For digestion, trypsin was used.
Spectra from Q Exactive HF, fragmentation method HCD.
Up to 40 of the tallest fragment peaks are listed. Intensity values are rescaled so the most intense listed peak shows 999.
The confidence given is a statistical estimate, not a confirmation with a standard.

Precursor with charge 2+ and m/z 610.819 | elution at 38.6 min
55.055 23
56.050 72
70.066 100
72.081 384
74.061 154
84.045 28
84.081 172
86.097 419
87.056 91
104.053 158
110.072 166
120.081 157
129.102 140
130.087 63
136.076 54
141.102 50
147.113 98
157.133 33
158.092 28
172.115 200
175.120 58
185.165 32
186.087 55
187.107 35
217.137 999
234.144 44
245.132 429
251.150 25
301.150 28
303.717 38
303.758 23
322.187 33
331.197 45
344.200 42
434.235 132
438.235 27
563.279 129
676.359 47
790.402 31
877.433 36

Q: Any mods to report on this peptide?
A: The answer is no.

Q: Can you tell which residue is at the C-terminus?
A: Arginine [R].

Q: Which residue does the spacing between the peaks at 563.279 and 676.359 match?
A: A difference of 113.080 is observed; it matches leucine or isoleucine (L/I), residue mass 113.084.

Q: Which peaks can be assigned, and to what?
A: 72.081 (Imm-V); 74.061 (Imm-T); 84.045 (Imm-E-H2O); 86.097 (Imm-L/I); 87.056 (Imm-N); 104.053 (Imm-M); 158.092 (y1-NH3); 175.120 (y1); 187.107 (internal-VS); 217.137 (a2); 245.132 (b2); 301.150 (internal-VSN); 344.200 (b3); 434.235 (y4); 563.279 (y5); 676.359 (y6); 790.402 (y7); 877.433 (y8)

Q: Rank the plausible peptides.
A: MIVSNIEGTTR
Estimated confidence: 0.99
Next best: none

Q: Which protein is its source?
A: GTPase Der (der, A0ABM9MLR9), residues 200 to 210.

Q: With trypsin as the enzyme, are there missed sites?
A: No.